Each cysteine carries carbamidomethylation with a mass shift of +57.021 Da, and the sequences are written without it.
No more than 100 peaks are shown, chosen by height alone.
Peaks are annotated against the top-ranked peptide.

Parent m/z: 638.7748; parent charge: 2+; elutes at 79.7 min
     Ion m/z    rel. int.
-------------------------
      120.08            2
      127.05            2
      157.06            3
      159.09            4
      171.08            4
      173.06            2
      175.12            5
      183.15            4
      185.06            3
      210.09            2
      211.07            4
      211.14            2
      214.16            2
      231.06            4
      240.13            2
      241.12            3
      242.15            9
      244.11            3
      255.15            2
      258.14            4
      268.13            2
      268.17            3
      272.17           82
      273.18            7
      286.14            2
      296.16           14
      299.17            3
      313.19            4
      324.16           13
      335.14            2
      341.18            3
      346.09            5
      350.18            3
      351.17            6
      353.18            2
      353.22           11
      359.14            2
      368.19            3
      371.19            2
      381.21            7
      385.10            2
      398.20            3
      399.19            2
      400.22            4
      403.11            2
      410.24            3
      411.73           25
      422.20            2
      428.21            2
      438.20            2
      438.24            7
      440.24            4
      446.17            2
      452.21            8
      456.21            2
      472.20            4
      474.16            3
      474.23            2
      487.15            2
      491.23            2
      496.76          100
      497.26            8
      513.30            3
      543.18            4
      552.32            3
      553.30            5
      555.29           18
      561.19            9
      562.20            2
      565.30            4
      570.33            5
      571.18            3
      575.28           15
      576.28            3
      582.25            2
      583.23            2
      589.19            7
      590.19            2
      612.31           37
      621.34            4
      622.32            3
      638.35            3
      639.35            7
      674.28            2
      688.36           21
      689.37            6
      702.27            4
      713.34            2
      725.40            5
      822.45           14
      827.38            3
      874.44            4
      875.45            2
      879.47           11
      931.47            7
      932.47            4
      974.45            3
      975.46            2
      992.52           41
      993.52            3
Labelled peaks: y1 (175.12), y2 (272.17), y4 (474.23), y5 (575.28), y6 (688.36), y7 (874.44), y8 (931.47), b2 (231.06), b3 (346.09), b4 (403.11), b5 (589.19), b6 (702.27), y2-NH3 (255.15), b4-H2O (385.10), b5-H2O (571.18), a5 (561.19), a6 (674.28), internal DGW (359.14), internal N[Deamidated]DGW (474.16), imm(W) (159.09), y2 13C (273.18), a5 13C (562.20), y5 13C (576.28), b5 13C (590.19), y6 13C (689.37), y7 13C (875.45), y8 13C (932.47)
Putative IDs:
1. DN[Deamidated]DGWLTSDPR: almost certain, 99%
Calculated monoisotopic mass: 1275.5368 Da
Error: -1.3 ppm
Matched intensity: 30%
Organism: Homo sapiens
Order not fixed by the main ion series: D1-N2, S8-D9

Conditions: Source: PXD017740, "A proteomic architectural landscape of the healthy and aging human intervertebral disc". Derived from Homo sapiens. Recorded for this sample: material: intervertebral disc; extract: 4M guanidine hydrochloride extract, tryptic peptides; fraction: high pH reversed-phase fraction 2. Proteolysis was carried out with trypsin. Fragment spectra were generated by HCD and measured on Orbitrap Fusion Lumos.